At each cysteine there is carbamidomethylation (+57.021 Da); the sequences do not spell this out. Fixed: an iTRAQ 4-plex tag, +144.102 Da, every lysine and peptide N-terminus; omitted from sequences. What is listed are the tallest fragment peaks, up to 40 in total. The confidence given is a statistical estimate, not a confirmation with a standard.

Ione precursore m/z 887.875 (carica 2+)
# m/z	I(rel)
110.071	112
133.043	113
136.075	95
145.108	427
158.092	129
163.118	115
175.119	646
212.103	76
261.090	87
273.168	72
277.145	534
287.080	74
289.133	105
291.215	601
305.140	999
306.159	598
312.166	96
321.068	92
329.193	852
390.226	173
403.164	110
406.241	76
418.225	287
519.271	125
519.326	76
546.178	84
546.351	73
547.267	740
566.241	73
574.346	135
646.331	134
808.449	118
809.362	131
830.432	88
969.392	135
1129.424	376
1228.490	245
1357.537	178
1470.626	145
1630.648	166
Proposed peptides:
1. CIEVCCGSVMEMR: fairly confident, 90%
Chemical formula: C66[13C]3H119N20[15N]O23S5
Explained intensity: 68%
Cleavages seen: 9 of 12
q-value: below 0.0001
Source protein: Sodium/potassium-transporting ATPase subunit alpha-1 (Atp1a1, Q8VDN2)
Residues: 459-471
Taxon: Mus musculus
Observed mass: 1773.735 Da
Residues whose order the peaks leave open: G7-V9, M10-E11
Peak labels: 175.119 [y(1)], 306.159 [y(2)], 566.241 [y(4)], 809.362 [y(7)], 969.392 [y(8)], 1129.424 [y(9)], 1228.490 [y(10)], 1357.537 [y(11)], 1470.626 [y(12)], 305.140 [b(1)], 418.225 [b(2)], 547.267 [b(3)], 646.331 [b(4)], 158.092 [y(1)-NH3], 289.133 [y(2)-NH3], 277.145 [a(1)], 390.226 [a(2)], 519.271 [a(3)], 261.090 [ME internal], 321.068 [CC internal], 133.043 [imm C(cam)], 145.108 [intact tag]

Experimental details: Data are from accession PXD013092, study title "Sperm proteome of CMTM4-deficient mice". The material is from Mus musculus. Conditions of this sample: material: sperm; itraq mix: Cmtm4 knockout and wild type. Digestion of the proteins employed trypsin. Acquisition was done on Q Exactive.